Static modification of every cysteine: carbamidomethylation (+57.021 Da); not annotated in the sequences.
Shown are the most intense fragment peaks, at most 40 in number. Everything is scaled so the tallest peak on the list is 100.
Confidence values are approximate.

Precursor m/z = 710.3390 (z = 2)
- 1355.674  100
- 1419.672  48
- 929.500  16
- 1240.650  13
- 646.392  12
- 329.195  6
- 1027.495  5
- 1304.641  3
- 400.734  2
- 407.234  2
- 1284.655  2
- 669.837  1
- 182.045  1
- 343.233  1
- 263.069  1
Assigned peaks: 329.20 (y3 +PGR) | 400.73 (y7++) | 929.50 (y8 +E) | 1304.64 (y11 +M[Oxidation]ID) | 263.07 (b2 +DM[Oxidation]) | 1027.50 (y9-NH3) | 1240.65 (y11-CH4SO) | 1419.67 (precursor)
Putative peptide: DM[Oxidation]IDEALMRPGR
Conf.: probable
Modifications: oxidation on M2 | Molecular formula: C57H98N18O20S2 | Theoretical neutral mass: 1418.6646 Da | Error: -0.8 ppm | Bonds covered: 5 of 11 | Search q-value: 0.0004

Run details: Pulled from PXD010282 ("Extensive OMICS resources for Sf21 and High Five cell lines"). Species in the dataset: Spodoptera frugiperda and Trichoplusia ni. The sample: strain: High Five; material: cells; extract: tryptic peptides, high pH reversed-phase prefractionated; method: MaxQuant Andromeda peak list, HCD FTMS. Proteins were proteolysed with trypsin. Fragments with a clear isotope pattern were recalculated as singly charged ions.